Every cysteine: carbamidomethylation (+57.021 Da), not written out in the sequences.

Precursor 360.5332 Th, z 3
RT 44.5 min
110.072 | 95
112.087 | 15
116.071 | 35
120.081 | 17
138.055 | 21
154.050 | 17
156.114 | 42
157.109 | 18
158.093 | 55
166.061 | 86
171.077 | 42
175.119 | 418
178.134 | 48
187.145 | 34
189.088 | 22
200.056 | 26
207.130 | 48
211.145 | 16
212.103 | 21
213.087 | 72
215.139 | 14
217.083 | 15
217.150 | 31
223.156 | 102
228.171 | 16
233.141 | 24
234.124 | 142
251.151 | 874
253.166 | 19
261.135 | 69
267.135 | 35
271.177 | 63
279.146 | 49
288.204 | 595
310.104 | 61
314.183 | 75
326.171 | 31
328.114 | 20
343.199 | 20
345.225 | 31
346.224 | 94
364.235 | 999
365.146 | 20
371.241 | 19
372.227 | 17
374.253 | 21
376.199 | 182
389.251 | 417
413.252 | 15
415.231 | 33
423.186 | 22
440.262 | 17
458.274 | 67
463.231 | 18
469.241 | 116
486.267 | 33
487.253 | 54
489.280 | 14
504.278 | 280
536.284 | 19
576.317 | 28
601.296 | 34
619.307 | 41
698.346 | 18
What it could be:
* LHLPDN[Deamidated]TLR | 0.99
PTMs: deamidation on N6
Cleavages seen: 7 of 8
Protein match: Interleukin-27 receptor subunit alpha (IL27RA, Q6UWB1)
Protein positions: 506-514
Fragment matches: y1 = 175.119, y2 = 288.204, y3 = 389.251, y4 = 504.278, y5 = 619.307, b2 = 251.151, b3 = 364.235, b5 = 576.317, y1-H2O = 157.109, y1-NH3 = 158.093, y2-NH3 = 271.177, y3-H2O = 371.241, y3-NH3 = 372.227, y4-H2O = 486.267, y4-NH3 = 487.253, y5-H2O = 601.296, y6-H2O = 698.346, b2-H2O = 233.141, b3-H2O = 346.224, a2 = 223.156, int(TL-CO) = 187.145, int(N[Deamidated]T-CO) = 189.088, int(LP) = 211.145, int(PD) = 213.087, int(TL) = 215.139, int(N[Deamidated]T) = 217.083, int(LPD) = 326.171, int(PDN[Deamidated]) = 328.114, int(HLPD) = 463.231, H immonium = 110.072, R-NH3 immonium = 112.087

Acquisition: The material is from Homo sapiens. The protease here was trypsin. Precursors were fragmented using HCD.